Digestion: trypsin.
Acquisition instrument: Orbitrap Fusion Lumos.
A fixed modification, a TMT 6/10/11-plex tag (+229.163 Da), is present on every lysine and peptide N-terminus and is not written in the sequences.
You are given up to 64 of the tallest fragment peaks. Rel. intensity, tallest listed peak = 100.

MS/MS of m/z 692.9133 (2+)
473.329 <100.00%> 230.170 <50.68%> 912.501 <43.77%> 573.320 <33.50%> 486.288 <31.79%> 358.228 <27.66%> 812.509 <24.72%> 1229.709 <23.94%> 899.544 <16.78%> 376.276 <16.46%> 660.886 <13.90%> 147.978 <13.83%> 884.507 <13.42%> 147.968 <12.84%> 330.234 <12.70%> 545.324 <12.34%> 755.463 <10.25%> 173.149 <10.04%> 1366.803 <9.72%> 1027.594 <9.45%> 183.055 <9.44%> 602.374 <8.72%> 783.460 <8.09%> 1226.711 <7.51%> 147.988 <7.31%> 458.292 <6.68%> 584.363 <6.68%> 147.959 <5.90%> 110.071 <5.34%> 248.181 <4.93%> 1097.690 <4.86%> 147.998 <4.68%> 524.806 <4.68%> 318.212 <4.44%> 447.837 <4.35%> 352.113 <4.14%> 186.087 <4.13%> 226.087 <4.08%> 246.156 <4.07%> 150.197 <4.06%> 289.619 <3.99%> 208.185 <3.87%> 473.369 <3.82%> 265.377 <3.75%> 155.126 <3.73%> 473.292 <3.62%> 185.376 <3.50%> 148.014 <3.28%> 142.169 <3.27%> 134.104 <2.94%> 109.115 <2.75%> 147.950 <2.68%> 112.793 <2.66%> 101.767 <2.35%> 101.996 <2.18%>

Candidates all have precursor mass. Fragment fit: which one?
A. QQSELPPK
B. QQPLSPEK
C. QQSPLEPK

C.

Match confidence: 99%
Matched peaks: 230.170 [intact tag], 330.234 [a1], 358.228 [b1], 376.276 [y1], 458.292 [a2], 473.329 [y2], 486.288 [b2], 545.324 [a3], 573.320 [b3], 584.363 [y3-H2O], 602.374 [y3], 755.463 [a5], 783.460 [b5], 812.509 [y5], 884.507 [a6], 899.544 [y6], 912.501 [b6], 1027.594 [y7]